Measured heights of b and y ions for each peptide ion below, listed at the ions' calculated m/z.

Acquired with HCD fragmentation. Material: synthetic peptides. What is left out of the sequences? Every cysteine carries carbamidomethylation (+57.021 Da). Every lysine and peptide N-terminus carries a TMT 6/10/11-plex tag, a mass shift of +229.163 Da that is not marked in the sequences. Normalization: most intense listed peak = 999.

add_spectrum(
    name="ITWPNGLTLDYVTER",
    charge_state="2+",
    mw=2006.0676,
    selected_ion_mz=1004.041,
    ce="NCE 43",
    mzs=[175.119, 304.162, 343.254, 405.209, 444.302, 448.230, 504.278, 630.381, 667.341, 782.368, 841.477, 895.452, 898.498, 996.500, 1011.582, 1166.605, 1377.701, 1563.780],
    intensities=[689, 90, 999, 90, 859, 90, 60, 250, 839, 60, 30, 40, 90, 30, 30, 40, 100, 20],
    ion=["y1+", "y2+", "b1+", "y3+", "b2+", "y7++", "y4+", "b3+", "y5+", "y6+", "b5+", "y7+", "b6+", "y8+", "b7+", "y10+", "y12+", "y13+"]
)

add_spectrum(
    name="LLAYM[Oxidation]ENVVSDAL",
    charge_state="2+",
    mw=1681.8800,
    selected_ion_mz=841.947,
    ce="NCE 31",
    mzs=[132.102, 203.139, 318.166, 343.254, 405.198, 456.338, 504.266, 527.375, 690.439, 837.474, 966.517, 1080.560, 1179.628, 1278.697, 1365.729, 1480.755],
    intensities=[93, 372, 46, 209, 116, 325, 70, 697, 999, 790, 349, 674, 581, 232, 23, 23],
    ion=["y1+", "y2+", "y3+", "b1+", "y4+", "b2+", "y5+", "b3+", "b4+", "b5+", "b6+", "b7+", "b8+", "b9+", "b10+", "b11+"]
)

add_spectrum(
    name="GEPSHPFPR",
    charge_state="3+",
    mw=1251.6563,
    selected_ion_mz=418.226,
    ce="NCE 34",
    mzs=[175.119, 258.650, 272.172, 287.192, 327.180, 369.193, 416.234, 419.240, 491.253, 513.287, 516.293, 600.319, 653.352, 737.378, 740.384],
    intensities=[70, 150, 210, 30, 50, 50, 350, 130, 10, 80, 999, 559, 30, 40, 10],
    ion=["y1+", "y4++", "y2+", "b1+", "y5++", "b5++", "b2+", "y3+", "b7++", "b3+", "y4+", "b4+", "y5+", "b5+", "y6+"]
)

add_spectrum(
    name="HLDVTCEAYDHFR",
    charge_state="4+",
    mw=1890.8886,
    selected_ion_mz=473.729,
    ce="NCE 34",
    mzs=[175.119, 184.118, 230.127, 240.660, 287.640, 298.174, 322.187, 347.708, 367.229, 369.172, 398.232, 404.690, 459.246, 478.247, 480.313, 542.768, 549.227, 574.273, 578.287, 595.340, 599.751, 694.409, 737.337, 795.456, 808.374, 937.416, 955.487, 1097.447, 1198.495],
    intensities=[180, 80, 130, 30, 30, 999, 210, 170, 779, 70, 110, 90, 569, 60, 130, 70, 140, 360, 20, 649, 120, 150, 340, 110, 330, 170, 20, 60, 40],
    ion=["y1+", "b1++", "y3++", "b2++", "y4++", "b3++", "y2+", "b4++", "b1+", "y5++", "b5++", "y6++", "y3+", "b6++", "b2+", "b7++", "y8++", "y4+", "b8++", "b3+", "y9++", "b4+", "y5+", "b5+", "y6+", "y7+", "b6+", "y8+", "y9+"]
)

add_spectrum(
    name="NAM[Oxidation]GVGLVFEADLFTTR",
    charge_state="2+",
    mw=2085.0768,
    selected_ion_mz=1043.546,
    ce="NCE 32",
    mzs=[175.119, 276.167, 344.213, 377.214, 415.250, 524.283, 562.286, 619.307, 637.367, 718.376, 752.394, 775.397, 823.431, 888.481, 952.473, 987.549, 1099.542, 1134.618, 1198.610, 1263.661, 1311.694, 1334.698, 1368.716, 1449.724, 1467.784, 1524.806, 1562.809],
    intensities=[260, 70, 380, 50, 330, 70, 70, 60, 999, 80, 70, 80, 210, 120, 80, 110, 210, 20, 150, 40, 70, 20, 360, 50, 60, 230, 20],
    ion=["y1+", "y2+", "b1+", "y3+", "b2+", "y4+", "b3+", "b4+", "y5+", "b5+", "y6+", "b6+", "y7+", "b7+", "y8+", "b8+", "y9+", "b9+", "y10+", "b10+", "y11+", "b11+", "y12+", "b12+", "y13+", "y14+", "b13+"]
)